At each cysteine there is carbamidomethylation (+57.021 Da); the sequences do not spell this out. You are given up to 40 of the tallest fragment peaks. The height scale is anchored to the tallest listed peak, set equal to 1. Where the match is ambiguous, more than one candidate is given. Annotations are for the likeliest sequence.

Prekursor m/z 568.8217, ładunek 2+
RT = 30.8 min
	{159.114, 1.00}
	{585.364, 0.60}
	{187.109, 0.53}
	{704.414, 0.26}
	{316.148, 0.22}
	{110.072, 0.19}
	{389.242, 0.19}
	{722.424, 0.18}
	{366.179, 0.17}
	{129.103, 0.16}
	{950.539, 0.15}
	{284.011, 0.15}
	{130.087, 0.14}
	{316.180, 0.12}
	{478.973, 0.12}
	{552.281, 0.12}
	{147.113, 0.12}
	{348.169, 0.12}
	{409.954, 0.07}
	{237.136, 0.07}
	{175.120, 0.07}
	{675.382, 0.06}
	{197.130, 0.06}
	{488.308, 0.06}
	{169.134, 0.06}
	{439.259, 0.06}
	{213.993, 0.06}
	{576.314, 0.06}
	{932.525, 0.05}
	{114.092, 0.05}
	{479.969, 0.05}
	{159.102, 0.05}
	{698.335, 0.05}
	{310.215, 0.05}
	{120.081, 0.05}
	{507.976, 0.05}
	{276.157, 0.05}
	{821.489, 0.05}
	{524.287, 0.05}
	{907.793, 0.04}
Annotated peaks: 159.114: a2; 585.364: y5; 187.109: b2; 704.414: y6-H2O; 316.148: b3; 110.072: imm. H; 389.242: y3; 722.424: y6; 366.179: internal-EVH; 129.103: y1-H2O; 950.539: y8; 130.087: y1-NH3; 552.281: b5; 147.113: y1; 348.169: internal-EVH-H2O; 237.136: internal-VH; 197.130: internal-PV; 488.308: y4; 169.134: internal-PV-CO; 439.259: internal-PVLE; 932.525: y8-H2O; 310.215: internal-PVL; 276.157: y2; 821.489: y7; 524.287: a5
Best match: SVEVHPVLEK
Posterior probability: 99%
Modified residues: none
Calculated monoisotopic mass: 1135.6237 Da
Mass error: +4.5 ppm
Bond coverage: 8 of 9
Protein: YTH domain-containing family protein 3 (YTHDF3, Q7Z739)
Measured neutral mass: 1135.629 Da

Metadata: This one is from Homo sapiens. Fragmentation was carried out by HCD.